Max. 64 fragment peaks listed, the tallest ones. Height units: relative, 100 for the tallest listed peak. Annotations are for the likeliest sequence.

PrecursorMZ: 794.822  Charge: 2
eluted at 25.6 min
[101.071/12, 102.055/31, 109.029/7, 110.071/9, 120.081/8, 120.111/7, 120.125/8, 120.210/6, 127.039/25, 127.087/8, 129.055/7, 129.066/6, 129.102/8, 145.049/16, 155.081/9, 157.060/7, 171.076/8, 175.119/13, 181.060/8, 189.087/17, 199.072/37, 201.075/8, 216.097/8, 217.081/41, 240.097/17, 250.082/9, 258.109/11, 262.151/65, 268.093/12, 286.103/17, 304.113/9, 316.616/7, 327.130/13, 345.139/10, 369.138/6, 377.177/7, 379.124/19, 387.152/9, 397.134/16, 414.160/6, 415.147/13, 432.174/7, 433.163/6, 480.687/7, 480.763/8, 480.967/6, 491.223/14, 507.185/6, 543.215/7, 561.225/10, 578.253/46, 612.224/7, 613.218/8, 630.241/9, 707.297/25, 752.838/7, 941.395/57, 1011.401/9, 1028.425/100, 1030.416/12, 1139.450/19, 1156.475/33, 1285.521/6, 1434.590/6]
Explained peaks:
175.119: y1
262.151: y2
377.177: y3
491.223: y4
578.253: y5
707.297: y6
941.395: y8
1028.425: y9
1156.475: y10
1285.521: y11
217.081: b2
304.113: b3
1139.450: y10-NH3
199.072: b2-H2O
286.103: b3-H2O
415.147: b4-H2O
630.241: b6-H2O
102.055: a1
189.087: a2
216.097: internal-QS
240.097: internal-EQ-H2O
258.109: internal-EQ
327.130: internal-SEQ-H2O
345.139: internal-SEQ
432.174: internal-SSEQ
101.071: Q immonium
120.081: F immonium
Candidate: ESSEQSFSESNDSR
Probability: 99%
Monoisotopic mass: 1587.6285 Da; Cleavages seen: 11 of 13; From protein: GEO03726p1 (RYBP, Q9W215); Organism: Drosophila melanogaster; Precursor neutral mass: 1587.629 Da

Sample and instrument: Source species: Drosophila melanogaster. Protein cleavage by trypsin. Instrument: Q Exactive (fragmentation by HCD).